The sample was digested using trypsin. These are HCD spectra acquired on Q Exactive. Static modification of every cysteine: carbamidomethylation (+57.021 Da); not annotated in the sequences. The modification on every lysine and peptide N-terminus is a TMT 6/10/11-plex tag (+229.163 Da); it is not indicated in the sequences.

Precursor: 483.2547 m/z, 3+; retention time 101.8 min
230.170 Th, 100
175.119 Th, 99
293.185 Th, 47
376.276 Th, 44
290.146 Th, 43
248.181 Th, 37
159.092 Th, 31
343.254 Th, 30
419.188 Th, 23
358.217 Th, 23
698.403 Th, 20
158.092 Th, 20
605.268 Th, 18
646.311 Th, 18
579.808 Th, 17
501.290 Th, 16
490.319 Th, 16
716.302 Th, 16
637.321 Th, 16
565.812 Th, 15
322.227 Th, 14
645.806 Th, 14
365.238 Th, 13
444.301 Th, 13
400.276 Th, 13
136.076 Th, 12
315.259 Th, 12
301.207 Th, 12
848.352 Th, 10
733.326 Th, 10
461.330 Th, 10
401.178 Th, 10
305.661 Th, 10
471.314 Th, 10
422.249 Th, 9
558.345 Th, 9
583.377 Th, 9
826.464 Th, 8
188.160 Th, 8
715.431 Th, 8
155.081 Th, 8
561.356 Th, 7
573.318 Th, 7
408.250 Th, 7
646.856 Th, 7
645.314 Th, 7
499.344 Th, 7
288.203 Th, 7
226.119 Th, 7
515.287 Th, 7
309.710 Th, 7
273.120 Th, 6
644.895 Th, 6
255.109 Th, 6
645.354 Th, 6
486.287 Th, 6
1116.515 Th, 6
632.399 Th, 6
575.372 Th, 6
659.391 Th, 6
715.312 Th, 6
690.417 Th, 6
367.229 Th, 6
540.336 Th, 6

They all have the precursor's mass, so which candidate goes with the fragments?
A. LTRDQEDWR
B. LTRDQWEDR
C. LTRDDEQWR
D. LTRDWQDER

Option B: LTRDQWEDR. Matched b and y ion counts: 10 for A, 14 for B, 8 for C and 10 for D.

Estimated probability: 99%
Explained peaks:
- y1-NH3+, 158.092
- imm W, 159.092
- y1+, 175.119
- cleaved tag, 230.170
- y2-NH3+, 273.120
- y2+, 290.146
- a1+, 315.259
- b1+, 343.254
- b4++, 358.217
- y3-H2O+, 401.178
- y3+, 419.188
- b5++, 422.249
- b2+, 444.301
- b6++, 515.287
- b7++, 579.808
- b3-NH3+, 583.377
- y4+, 605.268
- b8++, 637.321
- b4-NH3+, 698.403
- y5-H2O+, 715.312
- b4+, 715.431
- y5-NH3+, 716.302
- y5+, 733.326
- b5-NH3+, 826.464
- y6+, 848.352